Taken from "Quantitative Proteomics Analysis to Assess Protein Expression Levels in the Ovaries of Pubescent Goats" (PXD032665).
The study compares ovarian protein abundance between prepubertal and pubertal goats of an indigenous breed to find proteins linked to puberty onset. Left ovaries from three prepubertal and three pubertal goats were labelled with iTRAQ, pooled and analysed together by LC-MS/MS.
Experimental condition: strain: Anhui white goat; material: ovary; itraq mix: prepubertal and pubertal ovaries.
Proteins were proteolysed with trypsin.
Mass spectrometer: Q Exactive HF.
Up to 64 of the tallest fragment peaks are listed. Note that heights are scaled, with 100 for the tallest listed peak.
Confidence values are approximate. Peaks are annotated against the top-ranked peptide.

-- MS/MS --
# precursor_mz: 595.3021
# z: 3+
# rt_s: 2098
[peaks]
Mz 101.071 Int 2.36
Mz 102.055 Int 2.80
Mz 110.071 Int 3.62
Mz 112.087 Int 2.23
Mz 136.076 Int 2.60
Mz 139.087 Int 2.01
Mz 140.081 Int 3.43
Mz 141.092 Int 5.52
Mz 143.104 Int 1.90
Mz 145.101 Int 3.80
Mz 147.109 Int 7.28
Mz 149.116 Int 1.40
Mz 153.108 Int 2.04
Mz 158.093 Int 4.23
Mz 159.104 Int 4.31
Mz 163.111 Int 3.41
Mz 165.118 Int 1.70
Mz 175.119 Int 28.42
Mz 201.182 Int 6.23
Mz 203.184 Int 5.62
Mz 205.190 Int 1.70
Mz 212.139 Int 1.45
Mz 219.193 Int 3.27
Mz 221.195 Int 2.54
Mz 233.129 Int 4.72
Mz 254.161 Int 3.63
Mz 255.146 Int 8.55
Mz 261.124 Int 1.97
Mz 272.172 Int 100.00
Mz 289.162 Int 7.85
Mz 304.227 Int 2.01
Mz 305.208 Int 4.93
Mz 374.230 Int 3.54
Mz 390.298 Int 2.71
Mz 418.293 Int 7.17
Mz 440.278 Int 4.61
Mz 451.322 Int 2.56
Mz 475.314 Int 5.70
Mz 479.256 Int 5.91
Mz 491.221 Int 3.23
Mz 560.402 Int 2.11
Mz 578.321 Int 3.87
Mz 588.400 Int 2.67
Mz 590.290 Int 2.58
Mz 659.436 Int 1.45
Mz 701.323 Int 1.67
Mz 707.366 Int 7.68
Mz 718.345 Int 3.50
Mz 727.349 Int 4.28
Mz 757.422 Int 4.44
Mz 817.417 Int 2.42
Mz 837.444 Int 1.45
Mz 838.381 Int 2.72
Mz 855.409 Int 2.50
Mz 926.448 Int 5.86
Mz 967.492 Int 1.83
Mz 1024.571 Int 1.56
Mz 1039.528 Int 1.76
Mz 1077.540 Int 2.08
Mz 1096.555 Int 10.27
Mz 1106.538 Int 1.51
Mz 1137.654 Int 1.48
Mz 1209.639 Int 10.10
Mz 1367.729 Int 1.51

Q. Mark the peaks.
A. y1 (175.119), y2 (289.162), y4 (491.221), y5 (590.290), y6 (718.345), y7 (817.417), y9 (1077.540), b1 (479.256), b2 (578.321), b3 (707.366), b5 (967.492), y1-NH3 (158.093), y6-NH3 (701.323), immonium Q (101.071), immonium E (102.055), immonium R-NH3 (112.087), immonium Y (136.076)

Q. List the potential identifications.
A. (+304.21)-C(+71.04)VEPYVQVSDNR
Conf.: very likely, 90%

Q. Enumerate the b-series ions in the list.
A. b1, b2, b3 and b5.

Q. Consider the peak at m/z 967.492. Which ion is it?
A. You are looking at b5 at m/z 967.492, which corresponds to the first 5 residues (CVEPY), charge 1+.

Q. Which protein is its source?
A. EGF-containing fibulin-like extracellular matrix protein 2 (EFEMP2, A0A452EXQ1), residues 315 to 326.

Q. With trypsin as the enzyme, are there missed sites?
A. No missed cleavages.